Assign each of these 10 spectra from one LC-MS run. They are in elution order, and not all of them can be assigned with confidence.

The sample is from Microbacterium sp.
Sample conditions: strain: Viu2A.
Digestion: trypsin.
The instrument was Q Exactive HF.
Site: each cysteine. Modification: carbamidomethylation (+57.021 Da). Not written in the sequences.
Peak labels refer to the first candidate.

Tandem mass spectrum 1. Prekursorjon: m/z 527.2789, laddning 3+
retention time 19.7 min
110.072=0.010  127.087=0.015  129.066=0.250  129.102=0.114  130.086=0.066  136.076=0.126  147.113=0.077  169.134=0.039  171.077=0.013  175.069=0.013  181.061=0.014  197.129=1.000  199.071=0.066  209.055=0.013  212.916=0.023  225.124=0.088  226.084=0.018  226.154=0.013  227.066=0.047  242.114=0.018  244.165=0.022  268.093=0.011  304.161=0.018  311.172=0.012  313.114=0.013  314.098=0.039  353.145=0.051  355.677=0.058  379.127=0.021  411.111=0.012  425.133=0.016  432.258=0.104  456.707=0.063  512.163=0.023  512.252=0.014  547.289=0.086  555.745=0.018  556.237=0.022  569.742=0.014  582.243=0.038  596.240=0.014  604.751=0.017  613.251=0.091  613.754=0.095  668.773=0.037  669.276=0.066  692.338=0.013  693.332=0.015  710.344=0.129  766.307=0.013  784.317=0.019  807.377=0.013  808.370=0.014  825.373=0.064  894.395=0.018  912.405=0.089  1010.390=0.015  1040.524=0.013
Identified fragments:
ion	m/z
y1	147.113
y2	244.165
y9	1040.524
y1-H2O	129.102
y1-NH3	130.086
y2-H2O	226.154
y5-NH3++	311.172
y9-NH3++	512.252
imm(H)	110.072
Likeliest peptide: QAGVAISEADRTHPK 60%

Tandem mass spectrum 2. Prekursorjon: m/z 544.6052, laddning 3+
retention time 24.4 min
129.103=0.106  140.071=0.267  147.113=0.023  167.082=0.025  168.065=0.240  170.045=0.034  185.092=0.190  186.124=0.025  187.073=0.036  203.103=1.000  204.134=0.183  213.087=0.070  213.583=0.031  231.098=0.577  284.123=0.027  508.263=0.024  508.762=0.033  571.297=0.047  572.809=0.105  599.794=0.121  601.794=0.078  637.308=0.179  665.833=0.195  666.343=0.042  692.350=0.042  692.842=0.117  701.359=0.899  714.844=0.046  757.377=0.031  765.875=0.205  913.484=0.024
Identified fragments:
ion	m/z
y1	147.113
y2	204.134
y10++	572.809
y12++	665.833
y13++	701.359
y14++	765.875
b2	231.098
b7	757.377
b13++	714.844
y1-H2O	129.103
y2-H2O	186.124
y13-H2O++	692.350
y13-NH3++	692.842
b2-H2O	213.087
b3-H2O	284.123
a2	203.103
internal GE	187.073
Likeliest peptide: TEAGEIREAAREDGK 99%

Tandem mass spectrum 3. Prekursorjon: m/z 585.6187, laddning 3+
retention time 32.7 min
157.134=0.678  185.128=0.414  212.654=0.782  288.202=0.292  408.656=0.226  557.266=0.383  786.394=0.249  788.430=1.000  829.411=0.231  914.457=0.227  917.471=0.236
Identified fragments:
ion	m/z
y2	288.202
y8	788.430
y9	917.471
b5	557.266
Likeliest peptide: RLDDGHGSEGGAVSELR 90%

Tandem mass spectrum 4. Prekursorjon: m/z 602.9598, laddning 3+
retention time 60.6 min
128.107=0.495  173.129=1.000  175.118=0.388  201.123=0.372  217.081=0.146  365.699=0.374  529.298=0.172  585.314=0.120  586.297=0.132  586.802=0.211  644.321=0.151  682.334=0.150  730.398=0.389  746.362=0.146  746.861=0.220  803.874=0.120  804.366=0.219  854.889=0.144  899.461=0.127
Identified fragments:
ion	m/z
y1	175.118
y7	730.398
y7++	365.699
y10++	529.298
y11++	586.802
y12++	644.321
y14++	746.362
y15++	803.874
b2	201.123
a2	173.129
internal TD	217.081
y14++ 13C	746.861
Likeliest peptide: VTDGFDDVIDGSGRTPR 90%

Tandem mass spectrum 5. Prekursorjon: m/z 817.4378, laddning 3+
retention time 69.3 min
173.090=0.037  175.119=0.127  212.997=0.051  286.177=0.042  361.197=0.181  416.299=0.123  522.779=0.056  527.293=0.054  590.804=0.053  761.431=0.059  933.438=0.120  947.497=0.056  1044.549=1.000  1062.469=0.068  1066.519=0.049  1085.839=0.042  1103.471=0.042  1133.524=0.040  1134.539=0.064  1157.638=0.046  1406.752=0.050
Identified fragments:
ion	m/z
y1	175.119
y3	416.299
y6	761.431
y8	947.497
y9	1044.549
y9++	522.779
y10	1157.638
b11++	590.804
b13	1406.752
Likeliest peptide: KVTVVDHADTNLLPGEMVDLKR 90%

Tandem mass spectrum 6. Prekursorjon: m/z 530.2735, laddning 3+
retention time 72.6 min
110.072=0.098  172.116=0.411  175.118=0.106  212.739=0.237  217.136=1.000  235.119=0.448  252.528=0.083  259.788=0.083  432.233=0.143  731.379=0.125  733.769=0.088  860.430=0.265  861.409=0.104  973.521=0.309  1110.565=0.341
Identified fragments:
ion	m/z
y1	175.118
y3	432.233
y6	731.379
y7	860.430
y8	973.521
y9	1110.565
a2	217.136
internal PH	235.119
imm(H)	110.072
Likeliest peptide: MLPHHIEALDAWR 99%

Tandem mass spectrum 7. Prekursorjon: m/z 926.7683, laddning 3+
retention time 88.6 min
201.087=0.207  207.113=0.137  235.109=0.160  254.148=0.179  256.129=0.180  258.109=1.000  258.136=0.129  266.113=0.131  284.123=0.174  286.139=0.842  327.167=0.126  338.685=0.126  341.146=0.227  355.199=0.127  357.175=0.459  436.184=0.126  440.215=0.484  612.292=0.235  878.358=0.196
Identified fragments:
ion	m/z
y8	878.358
b3	286.139
b4	357.175
b5-H2O	440.215
b7-H2O	612.292
internal EA	201.087
internal AY-CO	207.113
internal AY	235.109
internal GEA	258.109
internal NSAY	436.184
Likeliest peptide: VGEATATVLTNDLTHDYVHENSAYAS 60%

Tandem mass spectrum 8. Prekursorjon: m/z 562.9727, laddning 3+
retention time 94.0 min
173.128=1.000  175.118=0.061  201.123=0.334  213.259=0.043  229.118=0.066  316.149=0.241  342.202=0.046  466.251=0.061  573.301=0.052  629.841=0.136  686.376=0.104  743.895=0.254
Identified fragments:
ion	m/z
y1	175.118
y8++	466.251
y10++	573.301
y11++	629.841
y12++	686.376
y13++	743.895
b2	201.123
b3	316.149
a2	173.128
internal LD	229.118
internal LDL	342.202
Likeliest peptide: SLDLLVDEAELASRR 90%

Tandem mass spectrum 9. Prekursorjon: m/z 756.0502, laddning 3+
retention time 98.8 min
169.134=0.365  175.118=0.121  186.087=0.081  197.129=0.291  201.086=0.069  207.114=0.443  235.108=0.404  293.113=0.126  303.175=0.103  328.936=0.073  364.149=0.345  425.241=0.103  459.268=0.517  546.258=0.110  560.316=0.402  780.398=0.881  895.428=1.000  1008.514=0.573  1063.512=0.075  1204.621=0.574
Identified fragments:
ion	m/z
y1	175.118
y2	303.175
y4	459.268
y5	560.316
y7	780.398
y8	895.428
y9	1008.514
y11	1204.621
b2	235.108
b3	364.149
b5-H2O	546.258
a2	207.114
internal PV-CO	169.134
internal GGA	186.087
internal PV	197.129
internal AE	201.086
internal YE	293.113
internal PVID	425.241
Likeliest peptide: AYELSLGGAEAPVIDGYTGVQR 90%

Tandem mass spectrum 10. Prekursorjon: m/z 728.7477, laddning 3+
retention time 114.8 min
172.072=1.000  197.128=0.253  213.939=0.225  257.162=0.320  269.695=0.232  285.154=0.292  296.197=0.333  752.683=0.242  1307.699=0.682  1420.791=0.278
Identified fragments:
ion	m/z
y11	1307.699
y12	1420.791
b2	172.072
b3	285.154
a3	257.162
internal PV	197.128
internal PVV	296.197
Likeliest peptide: GNIAPVVLLTAFSQKELVER 60%